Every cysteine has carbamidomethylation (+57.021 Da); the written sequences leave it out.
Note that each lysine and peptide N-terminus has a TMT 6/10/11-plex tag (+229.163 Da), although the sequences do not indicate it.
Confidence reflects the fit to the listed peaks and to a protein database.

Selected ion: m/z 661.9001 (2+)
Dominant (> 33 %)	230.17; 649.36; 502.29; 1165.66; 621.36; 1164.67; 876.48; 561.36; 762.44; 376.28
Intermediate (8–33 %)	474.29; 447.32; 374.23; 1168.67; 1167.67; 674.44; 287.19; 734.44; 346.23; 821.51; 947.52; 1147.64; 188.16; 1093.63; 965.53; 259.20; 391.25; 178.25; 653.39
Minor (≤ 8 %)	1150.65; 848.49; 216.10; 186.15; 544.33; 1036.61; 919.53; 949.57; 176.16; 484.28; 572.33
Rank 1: GSQFINAK (confidence 99%)
Modifications: only the fixed ones; Molecular formula: C54[13C]8H101N13[15N]2O16; Error: +7.3 ppm; Protein match: Pentapeptide repeat protein (Dhaf_4656, B8FXQ2); Organism: Desulfitobacterium hafniense
What each peak is: {"internal SQ": 216.10, "cleaved tag": 230.17, "a1": 259.20, "b1": 287.19, "a2": 346.23, "b2": 374.23, "y1": 376.28, "y2": 447.32, "a3": 474.29, "b3-H2O": 484.28, "b3": 502.29, "y3-NH3": 544.33, "y3": 561.36, "a4": 621.36, "b4": 649.36, "precursor-NH3++": 653.39, "y4": 674.44, "a5": 734.44, "b5": 762.44, "y5": 821.51, "a6": 848.49, "b6": 876.48, "a7": 919.53, "b7": 947.52, "y6": 949.57, "y7": 1036.61}

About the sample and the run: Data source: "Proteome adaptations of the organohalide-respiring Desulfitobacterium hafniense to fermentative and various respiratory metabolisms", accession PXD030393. The sample analysed here came from Desulfitobacterium hafniense DCB-2. Experimental condition: strain: DCB-2; material: cells; extract: OFF-Gel peptide fraction; fraction: 12. Protein cleavage by trypsin. The mass spectrometer used was Orbitrap Fusion Lumos, with HCD as the fragmentation method.